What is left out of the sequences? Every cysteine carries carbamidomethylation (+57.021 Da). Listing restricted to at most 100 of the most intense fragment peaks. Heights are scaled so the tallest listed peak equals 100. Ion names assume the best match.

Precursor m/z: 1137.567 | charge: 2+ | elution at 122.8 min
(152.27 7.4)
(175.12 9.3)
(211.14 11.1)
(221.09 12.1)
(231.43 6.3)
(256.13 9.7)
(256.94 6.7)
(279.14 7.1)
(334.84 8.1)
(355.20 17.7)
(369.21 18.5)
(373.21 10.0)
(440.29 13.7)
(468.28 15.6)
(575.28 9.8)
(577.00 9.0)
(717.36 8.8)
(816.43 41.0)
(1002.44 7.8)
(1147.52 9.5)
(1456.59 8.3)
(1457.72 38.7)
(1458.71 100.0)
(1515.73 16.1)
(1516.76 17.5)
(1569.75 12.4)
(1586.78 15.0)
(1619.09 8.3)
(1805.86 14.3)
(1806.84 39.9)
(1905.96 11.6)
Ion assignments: b14 1458.71, b8 816.43, y16 1806.84, b4 369.21, int. PSAV 355.20, b5 468.28, y14 1586.78, a5 440.29, y14-17 1569.75, int. GY 221.09, b2 211.14, int. PSAVGY 575.28, int. PSA 256.13, y10 1147.52, y1 175.12, y6 717.36
Candidate sequences:
1. LPSAVGYQPTLN(+0.98)TDVGEVQER (80%)

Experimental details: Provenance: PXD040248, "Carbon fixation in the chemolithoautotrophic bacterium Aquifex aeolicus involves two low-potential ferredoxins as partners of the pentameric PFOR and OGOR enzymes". This one is from Aquifex aeolicus. Experimental condition: strain: VF5; material: cells; medium: SME mineral medium with thiosulfate under H2/CO2; time: late exponential phase; extract: total protein extract (5% SDS), S-Trap digestion. Peptides were generated by digestion with trypsin. MS/MS on Q Exactive, fragmentation by HCD.